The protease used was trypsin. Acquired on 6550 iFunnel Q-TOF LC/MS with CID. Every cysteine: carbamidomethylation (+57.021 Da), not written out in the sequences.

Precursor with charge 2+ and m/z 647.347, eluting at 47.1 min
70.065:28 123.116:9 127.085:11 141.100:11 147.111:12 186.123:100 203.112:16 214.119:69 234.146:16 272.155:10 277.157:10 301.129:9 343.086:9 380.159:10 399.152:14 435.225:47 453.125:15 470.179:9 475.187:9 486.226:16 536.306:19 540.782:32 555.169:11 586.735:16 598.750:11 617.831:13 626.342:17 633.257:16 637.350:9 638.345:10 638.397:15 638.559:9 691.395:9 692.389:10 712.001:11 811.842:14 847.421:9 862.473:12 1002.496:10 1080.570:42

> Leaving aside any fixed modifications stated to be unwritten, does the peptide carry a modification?
Yes - carbamylation on K6.

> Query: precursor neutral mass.
(m/z − 1.00728) × 2 = 1292.679 Da.

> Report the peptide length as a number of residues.
Length: 11 residues.

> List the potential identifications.
NVSNAK[+43.0058]TFLEK, probability 0.85

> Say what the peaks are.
{"186.123": "a2", "214.119": "b2", "1080.570": "y9", "540.782": "y9^2+", "536.306": "y4", "486.226": "b5", "147.111": "y1", "862.473": "y7-NH3", "637.350": "y5"}

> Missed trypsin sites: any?
None.

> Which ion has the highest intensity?
That peak, m/z 186.123, is a2: the first 2 residues (NV), charge 1+, minus CO.

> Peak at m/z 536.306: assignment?
m/z 536.306, ion y4, the last 4 residues (FLEK), charge 1+.

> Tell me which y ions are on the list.
y1, y4, y5 and y9.